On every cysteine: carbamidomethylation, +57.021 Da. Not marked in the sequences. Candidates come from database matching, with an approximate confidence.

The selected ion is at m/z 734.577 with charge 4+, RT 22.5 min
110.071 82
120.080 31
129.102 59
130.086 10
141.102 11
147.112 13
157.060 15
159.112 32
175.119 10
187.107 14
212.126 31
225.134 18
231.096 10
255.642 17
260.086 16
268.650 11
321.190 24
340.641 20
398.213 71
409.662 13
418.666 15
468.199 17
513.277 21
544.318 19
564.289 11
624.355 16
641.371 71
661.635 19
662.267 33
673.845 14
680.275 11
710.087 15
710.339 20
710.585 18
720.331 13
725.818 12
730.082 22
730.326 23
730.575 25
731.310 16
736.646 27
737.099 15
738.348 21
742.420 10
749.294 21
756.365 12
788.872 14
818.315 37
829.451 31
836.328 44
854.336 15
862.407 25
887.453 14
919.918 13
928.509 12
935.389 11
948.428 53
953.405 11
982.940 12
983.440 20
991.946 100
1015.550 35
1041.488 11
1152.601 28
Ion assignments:
m/z 147.112: y1 +K
m/z 544.318: y5
m/z 641.371: y6 +P
m/z 321.190: y6^2
m/z 742.420: y7 +T
m/z 829.451: y8 +S
m/z 928.509: y9 +V
m/z 1015.550: y10 +S
m/z 1152.601: y11 +H
m/z 673.845: y13^2 +GH
m/z 788.872: y15^2 +DD
m/z 862.407: y16^2 +F
m/z 919.918: y17^2 +D
m/z 948.428: y18^2 +G
m/z 991.946: y19^2 +S
m/z 661.635: y19^3
m/z 1041.488: y20^2 +V
m/z 680.275: b6
m/z 340.641: b6^2
m/z 854.336: b8 +SS
m/z 953.405: b9 +V
m/z 129.102: y1-18
m/z 130.086: y1-17
m/z 982.940: y19-18^2
m/z 983.440: y19-17^2
m/z 398.213: b4-98
m/z 662.267: b6-18
m/z 749.294: b7-18
m/z 756.365: b8-98
m/z 836.328: b8-18
m/z 418.666: b8-18^2
m/z 935.389: b9-18
m/z 468.199: b9-18^2
m/z 710.087: parent-98^4
m/z 730.082: parent-18^4
m/z 730.326: parent-17^4
m/z 159.112: int. SV-28
m/z 187.107: int. SV
m/z 260.086: int. SGD
m/z 110.071: imm. H
m/z 120.080: imm. F
m/z 710.339: parent-98^4 isotope
m/z 710.585: parent-98^4 2nd isotope
m/z 730.575: parent-17^4 isotope
Assignment: RATS(+79.97)PSSSVSGDFDDGHHSVSTPGPSRK (confidence 0.90); RAT(+79.97)SPSSSVSGDFDDGHHSVSTPGPSRK (confidence 0.05)
The peaks do not settle the modification site.
Modifications: phosphorylation on S4; Monoisotopic mass: 2934.2894 Da; Matched intensity: 77%; Neutral mass: 2934.279 Da; Order taken from the database: R1-S6, G16-H17, G24-R27

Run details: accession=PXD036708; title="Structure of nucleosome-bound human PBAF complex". Species sampled: Homo sapiens. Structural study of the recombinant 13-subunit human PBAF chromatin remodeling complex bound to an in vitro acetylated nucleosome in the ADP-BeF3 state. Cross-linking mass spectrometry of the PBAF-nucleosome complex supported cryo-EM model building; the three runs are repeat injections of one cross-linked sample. Cleaved with trypsin. Mass spectrometer Q Exactive, fragmentation HCD.